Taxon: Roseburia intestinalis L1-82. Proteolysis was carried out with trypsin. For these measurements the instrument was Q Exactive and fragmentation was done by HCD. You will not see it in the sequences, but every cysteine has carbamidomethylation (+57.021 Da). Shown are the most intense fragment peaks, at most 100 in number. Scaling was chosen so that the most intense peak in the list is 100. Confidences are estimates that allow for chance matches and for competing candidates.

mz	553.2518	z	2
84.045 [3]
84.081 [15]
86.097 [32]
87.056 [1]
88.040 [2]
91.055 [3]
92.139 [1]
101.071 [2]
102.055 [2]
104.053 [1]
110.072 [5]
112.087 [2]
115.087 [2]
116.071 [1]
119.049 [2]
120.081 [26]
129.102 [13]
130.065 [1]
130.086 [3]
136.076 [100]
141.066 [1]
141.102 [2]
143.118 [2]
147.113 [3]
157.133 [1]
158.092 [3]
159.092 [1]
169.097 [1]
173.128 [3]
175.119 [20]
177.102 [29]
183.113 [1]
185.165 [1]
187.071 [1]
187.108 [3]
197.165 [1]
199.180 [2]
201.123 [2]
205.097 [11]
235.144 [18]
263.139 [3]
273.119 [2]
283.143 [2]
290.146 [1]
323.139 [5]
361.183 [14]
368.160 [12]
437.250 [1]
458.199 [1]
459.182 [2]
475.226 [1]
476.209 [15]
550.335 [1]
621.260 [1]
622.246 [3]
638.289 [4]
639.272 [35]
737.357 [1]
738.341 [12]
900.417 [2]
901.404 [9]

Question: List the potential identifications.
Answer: GFYVYN(+0.98)ADR (0.99)

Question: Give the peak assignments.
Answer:
immonium Y 136.076
y5 639.272
a2 177.102
immonium F 120.081
y1 175.119
internal YV-CO 235.144
y4 476.209
y3 361.183
y6 738.341
b3 368.160
b2 205.097
y7 901.404
internal YV 263.139
y1-NH3 158.092
y5-NH3 622.246
immonium R-NH3 112.087
y2-NH3 273.119
y4-NH3 459.182
immonium D 88.040
y5-H2O 621.260
y2 290.146
internal N(+0.98)A 187.071
y4-H2O 458.199

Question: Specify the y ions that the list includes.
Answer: y1, y2, y3, y4, y5, y6 and y7.

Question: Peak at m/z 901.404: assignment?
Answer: Peak at m/z 901.404, assigned y7: the last 7 residues (YVYNADR), charge 1+.

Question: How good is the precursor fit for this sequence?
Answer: m/z calculated: 553.2511. Resulting error: +1.3 ppm.